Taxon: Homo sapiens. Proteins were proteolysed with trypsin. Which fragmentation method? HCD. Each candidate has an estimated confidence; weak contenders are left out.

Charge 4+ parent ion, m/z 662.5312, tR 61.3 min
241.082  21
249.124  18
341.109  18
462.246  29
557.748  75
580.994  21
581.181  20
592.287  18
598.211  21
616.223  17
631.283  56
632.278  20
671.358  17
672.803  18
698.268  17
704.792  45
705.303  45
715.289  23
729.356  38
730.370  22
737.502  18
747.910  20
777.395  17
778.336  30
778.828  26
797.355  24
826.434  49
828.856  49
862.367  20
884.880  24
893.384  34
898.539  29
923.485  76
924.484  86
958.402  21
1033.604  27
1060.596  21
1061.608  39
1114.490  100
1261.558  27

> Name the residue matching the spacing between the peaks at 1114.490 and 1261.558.
A residue mass of 147.068, that of phenylalanine (F), matches the observed gap of 147.068.

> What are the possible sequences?
EEANGDVFETFM[+15.9949]FPC[+57.0215]QHC[+57.0215]ERK
Confidence in the match: 0.99

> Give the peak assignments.
241.082 b2-H2O+, 249.124 TF internal, 557.748 y8++, 592.287 y4+, 598.211 b6-H2O+, 616.223 b6+, 631.283 y9++, 698.268 b7-NH3+, 715.289 b7+, 778.336 y11++, 828.856 y12++, 862.367 b8+, 893.384 y13++, 958.402 y14-NH3++, 1114.490 y8+, 1261.558 y9+